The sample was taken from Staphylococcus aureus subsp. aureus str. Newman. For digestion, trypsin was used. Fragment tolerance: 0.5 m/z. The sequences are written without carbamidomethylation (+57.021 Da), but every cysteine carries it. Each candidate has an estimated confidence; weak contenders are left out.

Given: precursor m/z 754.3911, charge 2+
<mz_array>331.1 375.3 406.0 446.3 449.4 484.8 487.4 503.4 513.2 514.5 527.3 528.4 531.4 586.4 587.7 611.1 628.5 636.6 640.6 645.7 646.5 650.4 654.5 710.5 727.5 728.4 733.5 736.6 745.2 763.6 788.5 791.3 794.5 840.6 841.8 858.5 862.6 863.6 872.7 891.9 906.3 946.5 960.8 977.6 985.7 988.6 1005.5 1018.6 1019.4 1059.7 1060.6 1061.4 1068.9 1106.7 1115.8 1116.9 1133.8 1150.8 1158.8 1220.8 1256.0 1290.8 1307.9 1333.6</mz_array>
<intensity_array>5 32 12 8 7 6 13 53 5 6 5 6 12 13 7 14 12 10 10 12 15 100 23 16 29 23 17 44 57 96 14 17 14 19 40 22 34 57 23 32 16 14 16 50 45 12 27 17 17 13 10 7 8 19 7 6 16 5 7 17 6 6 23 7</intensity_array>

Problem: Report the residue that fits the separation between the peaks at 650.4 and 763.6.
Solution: Taking the difference yields 113.2, in agreement with leucine or isoleucine (L/I), residue mass 113.1.

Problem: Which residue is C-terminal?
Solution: Arginine, written R.

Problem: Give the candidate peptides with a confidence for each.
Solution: SLSNEDVLFQSLR (high)

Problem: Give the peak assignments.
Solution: {"y3": 375.3, "y4": 503.4, "b5-H2O": 513.2, "b5-NH3": 514.5, "b5": 531.4, "y10(2+)": 611.1, "y5": 650.4, "y11(2+)": 654.5, "b7-H2O": 727.5, "p-H2O(2+)": 745.2, "y6": 763.6, "b8": 858.5, "y7": 862.6, "y8": 977.6, "b9-NH3": 988.6, "b9": 1005.5, "y9": 1106.7, "b10": 1133.8, "y10": 1220.8, "y11-NH3": 1290.8, "y11": 1307.9}